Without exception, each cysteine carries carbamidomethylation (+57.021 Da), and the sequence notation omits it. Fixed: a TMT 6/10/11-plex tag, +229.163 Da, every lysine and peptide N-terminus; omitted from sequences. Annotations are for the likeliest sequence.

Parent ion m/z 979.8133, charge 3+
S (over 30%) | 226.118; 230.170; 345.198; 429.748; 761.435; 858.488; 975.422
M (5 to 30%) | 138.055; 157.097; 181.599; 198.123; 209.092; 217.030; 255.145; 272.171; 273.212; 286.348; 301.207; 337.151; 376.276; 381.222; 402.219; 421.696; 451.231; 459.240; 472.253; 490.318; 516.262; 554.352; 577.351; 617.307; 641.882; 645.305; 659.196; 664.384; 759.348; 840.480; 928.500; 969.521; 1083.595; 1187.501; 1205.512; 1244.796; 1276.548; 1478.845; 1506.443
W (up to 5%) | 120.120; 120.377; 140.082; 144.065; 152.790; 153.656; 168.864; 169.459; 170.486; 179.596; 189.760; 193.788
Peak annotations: y1 (376.28); y2 (490.32); y3 (577.35); y4 (664.38); y5 (761.44); y5²⁺ (381.22); y6 (858.49); y6²⁺ (429.75); y8 (1083.60); b1 (345.20); b2 (402.22); b3 (459.24); b4 (516.26); b5 (645.31); b6 (759.35); b8 (975.42); b10 (1205.51); b11 (1276.55); y6-H2O (840.48); y7-NH3 (969.52); b10-H2O (1187.50); a5 (617.31); int. QP-CO (198.12); int. QP (226.12); int. QPQP (451.23); tag ion (230.17)
Rank 1: DGGGENTDTEAQPQPQPQPPSSNK
Conf.: very strong, 99%
Modified residues: only the fixed ones | Molecular formula: C116[13C]8H195N33[15N]2O47 | Bond coverage: 16 of 23 | Neutral mass: 2936.418 Da

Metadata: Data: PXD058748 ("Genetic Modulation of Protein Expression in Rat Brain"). Sample: Rattus norvegicus. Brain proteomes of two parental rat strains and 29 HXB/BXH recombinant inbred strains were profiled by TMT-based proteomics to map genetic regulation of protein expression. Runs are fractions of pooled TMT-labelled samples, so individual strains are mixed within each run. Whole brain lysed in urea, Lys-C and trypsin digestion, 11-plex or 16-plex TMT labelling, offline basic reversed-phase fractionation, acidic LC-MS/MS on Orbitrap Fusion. Experimental condition: material: whole brain. Peptides were produced with trypsin as the protease. Instrument: Orbitrap Fusion; fragmentation: HCD.